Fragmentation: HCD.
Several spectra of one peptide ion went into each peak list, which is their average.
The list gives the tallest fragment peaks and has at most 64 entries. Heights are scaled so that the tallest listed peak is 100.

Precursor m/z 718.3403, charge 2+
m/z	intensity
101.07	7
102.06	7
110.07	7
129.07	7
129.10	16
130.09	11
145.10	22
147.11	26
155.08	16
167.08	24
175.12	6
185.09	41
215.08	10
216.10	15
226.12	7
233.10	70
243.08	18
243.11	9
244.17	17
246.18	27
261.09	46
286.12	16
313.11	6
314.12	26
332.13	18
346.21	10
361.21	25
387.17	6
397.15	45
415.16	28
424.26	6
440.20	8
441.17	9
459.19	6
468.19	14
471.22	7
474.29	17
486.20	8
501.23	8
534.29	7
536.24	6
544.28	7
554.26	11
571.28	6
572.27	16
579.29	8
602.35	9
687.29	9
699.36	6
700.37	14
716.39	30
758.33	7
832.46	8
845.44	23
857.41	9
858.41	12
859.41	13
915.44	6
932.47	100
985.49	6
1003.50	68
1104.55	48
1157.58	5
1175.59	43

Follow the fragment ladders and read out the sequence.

The precursor is at m/z 718.3403, its charge is 2+, and its neutral mass is 1434.666 Da.

Reading the y ions from the C-terminus, with water plus a proton (19.018) as the start:
y1 147.11: +128.09 = K
y2 246.18: +99.07 = V
y3 361.21: +115.03 = D
y4 474.29: +113.08 = L/I
y5 602.35: +128.06 = Q
y6 716.39: +114.04 = N
y7 845.44: +129.05 = E
y8 932.47: +87.03 = S
y9 1003.50: +71.03 = A
y10 1104.55: +101.05 = T
y11 1175.59: +71.04 = A
From: last y ion; to: whole peptide (MH+); difference: 260.08 = a gap that could be E + M

b series, read from the N-terminus, beginning at a proton (1.007):
b2 261.09: +260.08 = a gap that could be E + M
b3 332.13: +71.04 = A

Partial sequence: [260.08]ATASENQLDVK. Each L may be isoleucine.

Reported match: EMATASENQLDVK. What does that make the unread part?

EM weighs 260.083, for the gap of 260.08.
The whole peptide comes to 1434.666 Da, against 1434.666 measured.

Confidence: 99%
Marked peaks: 147.11 (y1) | 246.18 (y2) | 361.21 (y3) | 474.29 (y4) | 602.35 (y5) | 716.39 (y6) | 845.44 (y7) | 932.47 (y8) | 1003.50 (y9) | 1104.55 (y10) | 1175.59 (y11) | 261.09 (b2) | 332.13 (b3) | 129.10 (y1-H2O) | 130.09 (y1-NH3) | 915.44 (y8-NH3) | 985.49 (y9-H2O) | 1157.58 (y11-H2O) | 579.29 (y11-H2O++) | 243.08 (b2-H2O) | 314.12 (b3-H2O) | 415.16 (b4-H2O) | 486.20 (b5-H2O) | 102.06 (a1) | 233.10 (a2) | 243.11 (internal NQ) | 459.19 (internal SENQ) | 471.22 (internal NQLD) | 101.07 (immonium Q)